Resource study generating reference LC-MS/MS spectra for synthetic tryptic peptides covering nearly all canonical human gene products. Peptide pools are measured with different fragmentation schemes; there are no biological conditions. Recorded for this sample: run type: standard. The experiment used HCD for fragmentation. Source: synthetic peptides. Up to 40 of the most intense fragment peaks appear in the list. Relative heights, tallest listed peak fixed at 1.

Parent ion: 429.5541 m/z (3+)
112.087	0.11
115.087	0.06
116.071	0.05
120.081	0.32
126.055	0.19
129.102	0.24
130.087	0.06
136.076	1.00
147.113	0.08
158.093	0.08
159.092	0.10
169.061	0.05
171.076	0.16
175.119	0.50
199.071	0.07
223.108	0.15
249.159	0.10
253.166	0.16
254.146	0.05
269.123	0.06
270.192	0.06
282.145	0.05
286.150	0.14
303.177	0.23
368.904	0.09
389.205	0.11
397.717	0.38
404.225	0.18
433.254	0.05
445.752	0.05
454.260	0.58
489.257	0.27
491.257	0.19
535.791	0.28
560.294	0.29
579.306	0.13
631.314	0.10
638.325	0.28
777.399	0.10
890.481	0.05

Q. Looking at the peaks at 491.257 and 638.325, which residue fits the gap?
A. Between the peaks lies a gap of 147.068, matching phenylalanine (F), for which the residue mass is 147.068.

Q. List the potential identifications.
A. ESYLRFSTQR
Probability correct: 0.99
Next best: -

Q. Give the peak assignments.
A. 136.076 -> immonium Y, 454.260 -> y7(2+), 175.119 -> y1, 397.717 -> y6(2+), 120.081 -> immonium F, 535.791 -> y8(2+), 638.325 -> y5, 303.177 -> y2, 491.257 -> y4, 404.225 -> y3, 286.150 -> y2-NH3, 579.306 -> y9(2+), 112.087 -> immonium R-NH3, 389.205 -> y6-NH3(2+), 631.314 -> b5-H2O, 777.399 -> y6-NH3, 158.093 -> y1-NH3, 199.071 -> b2-H2O, 270.192 -> int(LR), 890.481 -> y7-NH3, 433.254 -> int(YLR)

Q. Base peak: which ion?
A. The annotation at m/z 136.076 is immonium Y, which stands for the immonium ion of tyrosine.

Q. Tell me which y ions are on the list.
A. y1, y2, y3, y4, y5, y6, y7, y8 and y9.